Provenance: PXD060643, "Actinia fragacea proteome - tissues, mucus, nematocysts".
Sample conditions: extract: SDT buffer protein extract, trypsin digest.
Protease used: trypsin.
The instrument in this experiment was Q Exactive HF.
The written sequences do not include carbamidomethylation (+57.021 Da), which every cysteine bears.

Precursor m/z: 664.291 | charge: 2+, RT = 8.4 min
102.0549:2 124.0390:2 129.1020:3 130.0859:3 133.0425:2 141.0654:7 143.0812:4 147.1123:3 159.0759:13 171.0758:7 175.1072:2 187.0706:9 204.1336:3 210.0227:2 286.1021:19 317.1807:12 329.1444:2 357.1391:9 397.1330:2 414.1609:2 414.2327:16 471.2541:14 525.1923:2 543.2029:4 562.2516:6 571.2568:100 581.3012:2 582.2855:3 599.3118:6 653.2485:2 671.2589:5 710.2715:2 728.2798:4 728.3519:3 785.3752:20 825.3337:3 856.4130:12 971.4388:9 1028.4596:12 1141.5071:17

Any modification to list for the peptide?
Yes: oxidation on P3 and oxidation on P12.

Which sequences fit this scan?
GEP(+15.99)GDAGEQGPP(+15.99)GK
Estimated confidence: probable, 90%
Other candidates: none in contention

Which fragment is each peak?
147.1123 = y1, 204.1336 = y2, 317.1807 = y3, 414.2327 = y4, 471.2541 = y5, 599.3118 = y6, 728.3519 = y7, 785.3752 = y8, 856.4130 = y9, 971.4388 = y10, 1028.4596 = y11, 1141.5071 = y12, 571.2568 = y12 2+, 187.0706 = b2, 357.1391 = b4, 543.2029 = b6, 129.1020 = y1-H2O, 130.0859 = y1-NH3, 582.2855 = y6-NH3, 562.2516 = y12-H2O 2+, 525.1923 = b6-H2O, 159.0759 = a2, 329.1444 = a4, 143.0812 = int P(+15.99)G-CO, 171.0758 = int P(+15.99)G, 286.1021 = int P(+15.99)GD, 414.1609 = int P(+15.99)GDAG, 102.0549 = imm(E)

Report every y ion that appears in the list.
y1, y2, y3, y4, y5, y6, y7, y8, y9, y10, y11 and y12.

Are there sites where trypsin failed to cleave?
Zero missed sites.

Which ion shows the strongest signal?
Peak at m/z 571.2568, assigned y12 2+: the last 12 residues (PGDAGEQGPPGK), charge 2+.